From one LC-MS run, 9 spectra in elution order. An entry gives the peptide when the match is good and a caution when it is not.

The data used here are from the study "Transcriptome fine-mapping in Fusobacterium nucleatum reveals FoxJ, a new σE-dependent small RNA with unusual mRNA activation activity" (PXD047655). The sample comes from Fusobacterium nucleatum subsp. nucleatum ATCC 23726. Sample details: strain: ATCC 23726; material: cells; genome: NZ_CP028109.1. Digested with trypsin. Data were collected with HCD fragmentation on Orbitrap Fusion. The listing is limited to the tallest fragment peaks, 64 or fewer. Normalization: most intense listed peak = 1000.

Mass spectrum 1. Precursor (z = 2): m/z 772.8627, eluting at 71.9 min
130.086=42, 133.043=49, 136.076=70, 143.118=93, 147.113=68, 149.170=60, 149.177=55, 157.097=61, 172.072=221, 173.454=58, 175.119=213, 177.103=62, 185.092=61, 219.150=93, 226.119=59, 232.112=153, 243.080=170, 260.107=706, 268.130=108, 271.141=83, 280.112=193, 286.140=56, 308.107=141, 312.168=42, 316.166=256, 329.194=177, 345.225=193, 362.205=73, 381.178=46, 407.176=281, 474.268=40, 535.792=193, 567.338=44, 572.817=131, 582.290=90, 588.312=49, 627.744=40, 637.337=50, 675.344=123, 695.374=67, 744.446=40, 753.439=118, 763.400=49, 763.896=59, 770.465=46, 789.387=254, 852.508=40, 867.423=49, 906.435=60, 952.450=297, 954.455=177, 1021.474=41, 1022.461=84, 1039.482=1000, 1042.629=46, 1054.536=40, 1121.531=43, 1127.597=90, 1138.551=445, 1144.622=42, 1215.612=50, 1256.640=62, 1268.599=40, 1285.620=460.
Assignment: VC[Carbamidomethyl]FVSYNSNEGIR, near certain
Fragment assignments: immonium C(cam) at 133.043, immonium Y at 136.076, y1 at 175.119, a2 at 232.112, b2 at 260.107, int(C[Carbamidomethyl]F-CO) at 280.112, int(C[Carbamidomethyl]F) at 308.107, y3 at 345.225, b3 at 407.176, y4 at 474.268, y5 at 588.312, y6 at 675.344, y7 at 789.387, y8 at 952.450, y9-H2O at 1021.474, y9-NH3 at 1022.461, y9 at 1039.482, y10-NH3 at 1121.531, y10 at 1138.551, y11-NH3 at 1268.599, y11 at 1285.620
Probably mixed in: GFPSTVSGDIGYNTK, charge 2, m/z 771.88; its peaks: y1 at 147.113, y3 at 362.205, y5 at 582.290, y6 at 695.374, y8 at 867.423, y9 at 954.455

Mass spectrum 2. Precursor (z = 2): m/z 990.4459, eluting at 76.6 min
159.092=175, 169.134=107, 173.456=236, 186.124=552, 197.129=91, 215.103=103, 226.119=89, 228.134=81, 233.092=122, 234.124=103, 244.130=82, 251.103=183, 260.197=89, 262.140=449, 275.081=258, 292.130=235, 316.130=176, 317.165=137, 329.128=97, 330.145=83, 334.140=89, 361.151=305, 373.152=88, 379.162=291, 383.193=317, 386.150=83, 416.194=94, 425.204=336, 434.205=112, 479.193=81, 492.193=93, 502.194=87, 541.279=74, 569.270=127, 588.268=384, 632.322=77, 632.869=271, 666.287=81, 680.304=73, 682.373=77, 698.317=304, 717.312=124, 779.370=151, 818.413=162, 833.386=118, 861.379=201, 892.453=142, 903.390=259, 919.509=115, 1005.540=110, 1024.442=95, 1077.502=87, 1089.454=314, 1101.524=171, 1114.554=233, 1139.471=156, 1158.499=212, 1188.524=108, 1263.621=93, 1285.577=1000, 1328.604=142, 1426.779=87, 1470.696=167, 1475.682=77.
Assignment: GAYSMGKPVGEWEYYDK, near certain
Fragment assignments: immonium W at 159.092, y2-H2O at 244.130, y2 at 262.140, b3 at 292.130, int(MGK) at 317.165, b4-H2O at 361.151, int(GEW) at 373.152, b4 at 379.162, int(PVGE) at 383.193, y3 at 425.204, int(WEY) at 479.193, b5-H2O at 492.193, int(GEWE) at 502.194, int(PVGEW) at 569.270, y4 at 588.268, int(PVGEWE) at 698.317, y5 at 717.312, y6 at 903.390, b11 at 1077.502, y8 at 1089.454, y9 at 1188.524, y10 at 1285.577, y12 at 1470.696

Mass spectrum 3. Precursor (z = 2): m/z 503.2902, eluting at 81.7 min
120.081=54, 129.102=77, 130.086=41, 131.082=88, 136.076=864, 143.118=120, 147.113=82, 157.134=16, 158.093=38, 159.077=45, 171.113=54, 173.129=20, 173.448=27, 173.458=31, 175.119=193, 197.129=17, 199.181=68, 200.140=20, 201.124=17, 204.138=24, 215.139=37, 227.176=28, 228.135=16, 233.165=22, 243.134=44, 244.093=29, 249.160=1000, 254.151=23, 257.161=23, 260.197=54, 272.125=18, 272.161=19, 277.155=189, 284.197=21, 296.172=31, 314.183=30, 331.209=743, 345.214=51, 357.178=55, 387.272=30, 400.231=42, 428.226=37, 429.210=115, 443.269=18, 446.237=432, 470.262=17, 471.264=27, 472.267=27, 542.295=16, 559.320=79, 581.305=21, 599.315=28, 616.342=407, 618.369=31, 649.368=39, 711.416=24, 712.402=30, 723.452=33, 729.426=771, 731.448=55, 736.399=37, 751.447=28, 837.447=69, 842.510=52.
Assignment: YILGIDGVR, near certain
Fragment assignments: immonium Y at 136.076, int(LG-CO) at 143.118, y1-NH3 at 158.093, int(LG) at 171.113, y1 at 175.119, int(IL-CO) at 199.181, int(IL) at 227.176, a2 at 249.160, y2-NH3 at 257.161, int(DGV) at 272.125, b2 at 277.155, int(ILG) at 284.197, y3-NH3 at 314.183, y3 at 331.209, y4-H2O at 428.226, y4-NH3 at 429.210, y4 at 446.237, y5-NH3 at 542.295, y5 at 559.320, y6-NH3 at 599.315, y6 at 616.342, y7-H2O at 711.416, y7-NH3 at 712.402, y7 at 729.426, y8 at 842.510

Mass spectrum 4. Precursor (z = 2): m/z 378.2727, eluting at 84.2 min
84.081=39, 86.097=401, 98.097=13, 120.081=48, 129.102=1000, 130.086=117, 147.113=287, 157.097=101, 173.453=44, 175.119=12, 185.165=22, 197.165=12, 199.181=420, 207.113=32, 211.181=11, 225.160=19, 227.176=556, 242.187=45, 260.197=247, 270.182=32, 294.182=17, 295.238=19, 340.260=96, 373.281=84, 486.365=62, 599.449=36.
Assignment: GVLLIIK, near certain
Fragment assignments: immonium K-NH3 at 84.081, immonium L/I at 86.097, a2 at 129.102, y1-NH3 at 130.086, y1 at 147.113, b2 at 157.097, int(LL-CO) at 199.181, int(LL) at 227.176, a3 at 242.187, y2 at 260.197, b3 at 270.182, int(LLI) at 340.260, y3 at 373.281, y4 at 486.365, y5 at 599.449

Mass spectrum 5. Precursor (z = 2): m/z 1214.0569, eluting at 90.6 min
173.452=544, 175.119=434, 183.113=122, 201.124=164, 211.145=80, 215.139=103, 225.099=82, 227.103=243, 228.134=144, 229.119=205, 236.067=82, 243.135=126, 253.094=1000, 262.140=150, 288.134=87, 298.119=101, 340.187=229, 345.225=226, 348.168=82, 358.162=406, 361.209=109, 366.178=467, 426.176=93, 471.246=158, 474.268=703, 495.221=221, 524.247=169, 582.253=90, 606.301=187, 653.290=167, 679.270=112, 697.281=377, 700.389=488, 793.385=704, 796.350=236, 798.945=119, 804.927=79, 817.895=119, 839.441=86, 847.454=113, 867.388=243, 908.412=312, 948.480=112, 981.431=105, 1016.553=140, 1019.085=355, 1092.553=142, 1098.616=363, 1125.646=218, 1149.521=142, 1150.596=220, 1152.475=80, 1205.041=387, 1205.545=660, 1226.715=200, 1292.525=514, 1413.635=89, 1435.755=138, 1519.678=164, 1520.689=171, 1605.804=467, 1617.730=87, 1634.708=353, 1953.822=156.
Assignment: EWQGYELVNREDDFGDEGLR, very likely
Fragment assignments: y1 at 175.119, a2 at 288.134, b2-H2O at 298.119, y3 at 345.225, b3-H2O at 426.176, y4 at 474.268, y7 at 793.385, y14^2+ at 817.895, y8 at 908.412, y19^2+ at 1149.521, y10 at 1152.475, parent-H2O^2+ at 1205.041, parent-NH3^2+ at 1205.545, b12 at 1519.678, b12 isotope at 1520.689, b13 at 1634.708, b16 at 1953.822
Probably mixed in: DHIESDVANDAINANFPEIVDK, charge 2, m/z 1213.58; its peaks: b2 at 253.094, y2 at 262.140, y3 at 361.209, b3 at 366.178, b4 at 495.221, b5 at 582.253, b6 at 697.281, y6 at 700.389, b7 at 796.350, y7 at 847.454, b8 at 867.388, b9 at 981.431

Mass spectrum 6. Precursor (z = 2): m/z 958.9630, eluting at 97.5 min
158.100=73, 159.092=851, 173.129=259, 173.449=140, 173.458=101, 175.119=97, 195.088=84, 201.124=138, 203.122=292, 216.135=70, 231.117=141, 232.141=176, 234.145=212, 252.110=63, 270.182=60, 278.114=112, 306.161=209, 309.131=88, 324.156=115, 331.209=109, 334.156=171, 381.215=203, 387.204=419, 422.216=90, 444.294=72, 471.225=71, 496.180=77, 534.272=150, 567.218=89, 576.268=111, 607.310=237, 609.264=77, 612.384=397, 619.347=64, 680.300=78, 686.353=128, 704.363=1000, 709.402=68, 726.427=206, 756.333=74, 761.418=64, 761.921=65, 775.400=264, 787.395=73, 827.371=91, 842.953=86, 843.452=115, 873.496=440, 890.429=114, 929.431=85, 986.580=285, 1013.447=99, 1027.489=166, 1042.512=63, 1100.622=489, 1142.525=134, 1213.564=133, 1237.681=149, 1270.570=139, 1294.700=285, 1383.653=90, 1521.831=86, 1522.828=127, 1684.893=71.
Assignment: SIWFINEHDAPPEFSK, near certain
Fragment assignments: immonium W at 159.092, a2 at 173.129, b2 at 201.124, y2-H2O at 216.135, y2 at 234.145, int(WF-CO) at 306.161, int(PPE) at 324.156, int(WF) at 334.156, y3 at 381.215, b3 at 387.204, int(PPEF) at 471.225, int(NEHD) at 496.180, b4 at 534.272, y5 at 607.310, y6-H2O at 686.353, y6 at 704.363, y7 at 775.400, b9 at 1142.525, b10 at 1213.564, y11 at 1270.570, y12 at 1383.653
Probably mixed in: MVYGGLGHNIFNPALVGR, charge 2, m/z 958.00; its peaks: y1 at 175.119, b2 at 231.117, y2 at 232.141, y3 at 331.209, y4 at 444.294, y6 at 612.384, y7 at 726.427, y8 at 873.496, b9 at 929.431, y9 at 986.580, b10 at 1042.512, y10 at 1100.622, y11 at 1237.681, y12 at 1294.700, y15 at 1521.831, y16 at 1684.893

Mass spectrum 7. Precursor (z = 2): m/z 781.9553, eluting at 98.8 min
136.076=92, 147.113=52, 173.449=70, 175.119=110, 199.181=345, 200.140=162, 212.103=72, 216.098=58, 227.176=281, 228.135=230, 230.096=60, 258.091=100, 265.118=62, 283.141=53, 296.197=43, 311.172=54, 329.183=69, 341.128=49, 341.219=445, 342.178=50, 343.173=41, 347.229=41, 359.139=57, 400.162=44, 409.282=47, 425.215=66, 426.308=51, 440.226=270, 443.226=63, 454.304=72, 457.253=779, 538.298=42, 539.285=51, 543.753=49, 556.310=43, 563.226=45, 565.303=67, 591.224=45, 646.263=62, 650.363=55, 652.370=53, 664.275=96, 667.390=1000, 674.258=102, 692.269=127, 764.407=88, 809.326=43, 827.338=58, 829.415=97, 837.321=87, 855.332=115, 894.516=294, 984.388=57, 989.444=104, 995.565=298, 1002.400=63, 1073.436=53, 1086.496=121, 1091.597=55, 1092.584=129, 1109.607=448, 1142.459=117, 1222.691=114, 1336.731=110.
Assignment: LLNLNTLNPIPNAR, near certain
Fragment assignments: y1 at 175.119, a2 at 199.181, int(LN-CO) at 200.140, int(NP) at 212.103, int(NT) at 216.098, b2 at 227.176, int(LN) at 228.135, int(PNA) at 283.141, int(LNT-H2O) at 311.172, int(LNT) at 329.183, b3 at 341.219, int(NLN) at 342.178, y3-NH3 at 343.173, a4 at 426.308, y4-NH3 at 440.226, int(NLNT) at 443.226, b4 at 454.304, y4 at 457.253, y6-NH3 at 650.363, b6-NH3 at 652.370, y6 at 667.390, y7-NH3 at 764.407, y8 at 894.516, y9 at 995.565, y10-H2O at 1091.597, y10-NH3 at 1092.584, y10 at 1109.607, y11 at 1222.691, y12 at 1336.731

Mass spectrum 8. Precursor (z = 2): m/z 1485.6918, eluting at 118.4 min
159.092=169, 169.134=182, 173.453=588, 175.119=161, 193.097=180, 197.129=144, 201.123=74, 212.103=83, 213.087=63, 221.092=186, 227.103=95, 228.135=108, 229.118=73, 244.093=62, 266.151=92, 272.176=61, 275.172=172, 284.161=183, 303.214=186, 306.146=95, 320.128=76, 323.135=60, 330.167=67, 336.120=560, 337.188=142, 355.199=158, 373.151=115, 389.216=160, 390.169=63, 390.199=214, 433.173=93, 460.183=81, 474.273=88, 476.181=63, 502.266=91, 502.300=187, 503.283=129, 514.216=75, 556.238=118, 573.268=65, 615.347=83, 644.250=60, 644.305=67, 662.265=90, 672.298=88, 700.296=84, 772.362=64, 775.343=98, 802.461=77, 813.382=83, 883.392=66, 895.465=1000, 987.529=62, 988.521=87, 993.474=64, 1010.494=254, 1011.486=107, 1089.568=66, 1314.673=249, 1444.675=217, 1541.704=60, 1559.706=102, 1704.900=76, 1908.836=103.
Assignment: GYDLPVSAFLGYEDGTFENGTSAFEKR, toss-up
Fragment assignments: y1 at 175.119, a2 at 193.097, b2 at 221.092, int(PVS-H2O) at 266.151, int(PVS) at 284.161, y2 at 303.214, int(SAF) at 306.146, b3 at 336.120, int(PVSA) at 355.199, int(PVSAF) at 502.266, int(PVSAFL) at 615.347, y8 at 895.465

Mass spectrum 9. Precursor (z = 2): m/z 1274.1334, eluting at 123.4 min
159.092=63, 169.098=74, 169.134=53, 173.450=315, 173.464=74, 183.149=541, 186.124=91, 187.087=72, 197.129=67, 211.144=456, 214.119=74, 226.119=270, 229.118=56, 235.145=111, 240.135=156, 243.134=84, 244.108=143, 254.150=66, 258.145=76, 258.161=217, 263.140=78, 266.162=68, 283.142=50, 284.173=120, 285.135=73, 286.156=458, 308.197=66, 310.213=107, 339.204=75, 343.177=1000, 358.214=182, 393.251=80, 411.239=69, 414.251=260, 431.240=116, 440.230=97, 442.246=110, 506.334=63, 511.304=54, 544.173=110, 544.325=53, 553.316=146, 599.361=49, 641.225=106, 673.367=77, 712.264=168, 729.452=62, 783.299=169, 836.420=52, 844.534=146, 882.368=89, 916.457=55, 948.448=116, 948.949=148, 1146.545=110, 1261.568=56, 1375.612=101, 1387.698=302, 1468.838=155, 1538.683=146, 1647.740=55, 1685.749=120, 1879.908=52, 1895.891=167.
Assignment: VWGVPIPIFYNDETNEEIFHK, near certain
Fragment assignments: immonium W at 159.092, int(GVP) at 254.150, a2 at 258.161, y2-H2O at 266.162, y2 at 284.173, b2 at 286.156, int(PIP) at 308.197, int(VPI) at 310.213, b3 at 343.177, int(PIF) at 358.214, a4 at 414.251, y3 at 431.240, int(WGVP) at 440.230, b4 at 442.246, y4 at 544.325, y5 at 673.367, y7 at 916.457, y15^2+ at 948.448, y15^2+ isotope at 948.949, y9 at 1146.545, y10 at 1261.568, y11 at 1375.612, y12 at 1538.683, y13 at 1685.749, y15 at 1895.891